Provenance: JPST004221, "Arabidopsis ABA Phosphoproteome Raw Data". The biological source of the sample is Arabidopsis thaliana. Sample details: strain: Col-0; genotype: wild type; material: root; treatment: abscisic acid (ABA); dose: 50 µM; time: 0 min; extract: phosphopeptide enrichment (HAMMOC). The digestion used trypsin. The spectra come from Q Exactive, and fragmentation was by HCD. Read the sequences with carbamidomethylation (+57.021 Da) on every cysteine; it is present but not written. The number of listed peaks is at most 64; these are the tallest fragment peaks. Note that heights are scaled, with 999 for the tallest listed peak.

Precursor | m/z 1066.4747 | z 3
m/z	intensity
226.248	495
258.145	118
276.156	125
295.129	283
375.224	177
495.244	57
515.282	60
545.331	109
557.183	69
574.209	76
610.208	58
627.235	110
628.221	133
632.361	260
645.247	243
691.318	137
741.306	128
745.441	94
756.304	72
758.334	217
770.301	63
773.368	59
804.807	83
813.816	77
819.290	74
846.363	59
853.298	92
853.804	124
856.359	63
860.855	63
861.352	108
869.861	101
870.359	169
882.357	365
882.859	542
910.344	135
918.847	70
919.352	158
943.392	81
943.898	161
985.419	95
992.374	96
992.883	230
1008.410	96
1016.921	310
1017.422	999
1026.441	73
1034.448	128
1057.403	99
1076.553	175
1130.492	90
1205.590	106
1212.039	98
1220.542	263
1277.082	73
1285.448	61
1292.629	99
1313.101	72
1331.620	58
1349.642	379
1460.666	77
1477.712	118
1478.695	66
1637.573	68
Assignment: DNGSEAAISDGLSCTNQQGSESDEISGLVEK 99%
Modifications: only the fixed ones
Calculated mass: 3196.3950 Da
Precursor error: +2.3 ppm
Explained intensity: 47%
Bond coverage: 15 of 30
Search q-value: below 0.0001
Observed mass: 3196.402 Da
Order taken from the database: D1-A6, S9-G11, S13-Q17, S22-E24, G27-L28, E30-K31
Fragment annotation:
276.156: y2
375.224: y3
545.331: y5
632.361: y6
745.441: y7
1076.553: y10
1205.590: y11
1292.629: y12
1349.642: y13
1477.712: y14
1034.448: y19^2
1220.542: y23^2
1277.082: y24^2
574.209: b6
645.247: b7
758.334: b8
1017.422: b11
1130.492: b12
258.145: y2-H2O
1331.620: y13-H2O
1460.666: y14-NH3
1212.039: y23-NH3^2
557.183: b6-NH3
627.235: b7-H2O
628.221: b7-NH3
741.306: b8-NH3